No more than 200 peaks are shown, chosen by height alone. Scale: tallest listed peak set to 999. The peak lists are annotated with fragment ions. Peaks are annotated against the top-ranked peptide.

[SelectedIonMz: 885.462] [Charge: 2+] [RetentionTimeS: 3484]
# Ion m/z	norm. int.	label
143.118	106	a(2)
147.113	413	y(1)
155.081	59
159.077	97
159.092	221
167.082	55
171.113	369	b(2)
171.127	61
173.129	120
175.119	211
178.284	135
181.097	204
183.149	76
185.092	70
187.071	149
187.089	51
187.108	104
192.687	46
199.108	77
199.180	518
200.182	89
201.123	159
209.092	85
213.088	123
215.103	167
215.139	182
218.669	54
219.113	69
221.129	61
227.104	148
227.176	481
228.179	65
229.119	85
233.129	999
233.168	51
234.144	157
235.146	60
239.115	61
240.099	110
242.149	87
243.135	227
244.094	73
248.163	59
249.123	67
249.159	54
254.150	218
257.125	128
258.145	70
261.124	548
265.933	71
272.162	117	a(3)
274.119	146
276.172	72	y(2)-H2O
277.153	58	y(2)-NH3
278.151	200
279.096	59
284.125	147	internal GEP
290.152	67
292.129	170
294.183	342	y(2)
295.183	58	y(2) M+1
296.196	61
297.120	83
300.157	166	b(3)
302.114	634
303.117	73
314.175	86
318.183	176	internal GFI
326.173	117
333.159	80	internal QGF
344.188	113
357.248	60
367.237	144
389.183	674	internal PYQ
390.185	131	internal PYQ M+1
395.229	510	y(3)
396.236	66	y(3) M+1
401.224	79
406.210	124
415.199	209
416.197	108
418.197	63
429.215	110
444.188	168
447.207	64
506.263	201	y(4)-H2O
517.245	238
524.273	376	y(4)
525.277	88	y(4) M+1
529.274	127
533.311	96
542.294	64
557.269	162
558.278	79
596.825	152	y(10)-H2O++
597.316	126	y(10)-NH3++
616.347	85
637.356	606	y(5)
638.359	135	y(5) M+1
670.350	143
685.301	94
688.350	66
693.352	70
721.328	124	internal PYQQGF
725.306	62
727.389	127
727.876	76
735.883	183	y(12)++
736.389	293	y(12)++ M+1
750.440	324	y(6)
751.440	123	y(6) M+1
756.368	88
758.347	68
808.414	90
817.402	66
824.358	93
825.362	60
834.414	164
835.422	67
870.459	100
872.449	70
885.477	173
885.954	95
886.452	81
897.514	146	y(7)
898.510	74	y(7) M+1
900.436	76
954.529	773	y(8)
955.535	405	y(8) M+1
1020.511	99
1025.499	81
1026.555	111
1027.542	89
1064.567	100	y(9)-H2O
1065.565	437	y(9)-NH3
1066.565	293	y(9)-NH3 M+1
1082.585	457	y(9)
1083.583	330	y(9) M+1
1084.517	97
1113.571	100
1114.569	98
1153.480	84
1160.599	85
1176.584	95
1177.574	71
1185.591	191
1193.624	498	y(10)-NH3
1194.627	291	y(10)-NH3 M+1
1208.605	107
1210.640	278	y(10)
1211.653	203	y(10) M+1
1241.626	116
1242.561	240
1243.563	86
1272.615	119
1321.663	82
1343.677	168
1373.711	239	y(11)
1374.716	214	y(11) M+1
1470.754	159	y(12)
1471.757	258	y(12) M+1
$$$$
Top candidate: LGEPYQQGFILETFK, secure
Theoretical neutral mass: 1768.9036 Da | Bonds covered: 13 of 14 | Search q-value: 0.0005 | Neutral mass: 1768.909 Da

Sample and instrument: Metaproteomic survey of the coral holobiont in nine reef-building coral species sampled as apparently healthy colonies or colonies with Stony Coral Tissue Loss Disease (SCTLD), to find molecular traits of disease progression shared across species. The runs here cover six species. Proteins were digested with trypsin. MS instrument: Orbitrap Fusion Lumos.